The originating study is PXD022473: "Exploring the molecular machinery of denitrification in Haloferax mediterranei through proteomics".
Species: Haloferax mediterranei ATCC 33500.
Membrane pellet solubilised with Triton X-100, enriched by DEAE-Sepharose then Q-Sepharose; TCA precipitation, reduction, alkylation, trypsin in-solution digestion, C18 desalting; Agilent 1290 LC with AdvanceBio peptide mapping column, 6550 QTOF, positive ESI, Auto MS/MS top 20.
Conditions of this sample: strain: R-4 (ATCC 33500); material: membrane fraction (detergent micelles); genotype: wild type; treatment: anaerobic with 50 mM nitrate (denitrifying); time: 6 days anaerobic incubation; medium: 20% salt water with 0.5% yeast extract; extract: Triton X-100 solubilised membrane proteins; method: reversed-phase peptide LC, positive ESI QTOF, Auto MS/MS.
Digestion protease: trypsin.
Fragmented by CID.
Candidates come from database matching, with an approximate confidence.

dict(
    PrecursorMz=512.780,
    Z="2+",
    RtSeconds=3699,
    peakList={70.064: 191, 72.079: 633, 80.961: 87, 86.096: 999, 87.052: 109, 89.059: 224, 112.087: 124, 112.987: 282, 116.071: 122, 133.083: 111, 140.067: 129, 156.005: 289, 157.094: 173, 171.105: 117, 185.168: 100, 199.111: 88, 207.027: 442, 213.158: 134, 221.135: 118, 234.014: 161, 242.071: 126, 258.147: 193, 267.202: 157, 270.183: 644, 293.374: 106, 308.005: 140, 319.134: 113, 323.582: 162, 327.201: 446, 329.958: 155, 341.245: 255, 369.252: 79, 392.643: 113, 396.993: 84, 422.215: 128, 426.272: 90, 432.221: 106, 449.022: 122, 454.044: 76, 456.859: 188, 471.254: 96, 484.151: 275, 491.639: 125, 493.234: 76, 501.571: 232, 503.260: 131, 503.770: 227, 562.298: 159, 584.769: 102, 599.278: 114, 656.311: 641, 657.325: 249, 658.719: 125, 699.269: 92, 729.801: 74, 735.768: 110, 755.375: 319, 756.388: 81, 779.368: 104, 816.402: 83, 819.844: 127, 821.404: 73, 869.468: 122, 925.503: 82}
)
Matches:
* VGIVGFNYR	high, 95%
Molecular formula: C48H73N13O12
Explained intensity: 36%
Cleavages seen: 4 of 8
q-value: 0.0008
Protein: Magnesium chelatase (HFX_1268, I3R421)
Location: 422-430
Measured neutral mass: 1023.545 Da
Order taken from the database: G2-I3, F6-R9
Assigned peaks:
656.31	y5
755.38	y6
925.50	y8
270.18	b3
369.25	b4
426.27	b5
503.77	p-H2O++
327.20	int GIVG
72.08	V immonium
86.10	L/I immonium
112.09	R-NH3 immonium